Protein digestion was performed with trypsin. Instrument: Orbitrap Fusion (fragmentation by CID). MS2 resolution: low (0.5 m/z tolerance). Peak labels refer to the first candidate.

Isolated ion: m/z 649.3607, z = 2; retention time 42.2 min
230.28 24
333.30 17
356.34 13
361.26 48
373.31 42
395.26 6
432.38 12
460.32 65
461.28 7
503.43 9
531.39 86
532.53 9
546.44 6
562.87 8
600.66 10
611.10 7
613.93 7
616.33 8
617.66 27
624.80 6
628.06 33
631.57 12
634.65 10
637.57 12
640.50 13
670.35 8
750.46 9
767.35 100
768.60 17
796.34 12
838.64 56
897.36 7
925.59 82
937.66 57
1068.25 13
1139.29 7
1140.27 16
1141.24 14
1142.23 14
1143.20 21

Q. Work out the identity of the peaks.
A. 373.31: y3+ +PTR; 670.35: y6+ +PAE; 767.35: y7+ +P; 838.64: y8+ +A; 937.66: y9+ +V; 361.26: b1+ +(+229.16)-M; 460.32: b2+ +V; 531.39: b3+ +A; 796.34: b6+ +PPA; 925.59: b7+ +E; 356.34: y3-NH3+; 750.46: y7-NH3+; 333.30: a1+; 432.38: a2+; 503.43: a3+; 640.50: precursor-H2O++; 461.28: b2+ 13C; 532.53: b3+ 13C

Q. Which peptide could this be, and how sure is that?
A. (+229.16)-MVAPPAEPTR
Confidence in the match: 99%
Lower-ranked matches: none close

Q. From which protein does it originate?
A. LIM domain-binding protein 1 (LDB1, Q86U70), residues 281 to 290; number of other genes with the same peptide: 1.

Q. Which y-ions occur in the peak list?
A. y3, y6, y7, y8 and y9.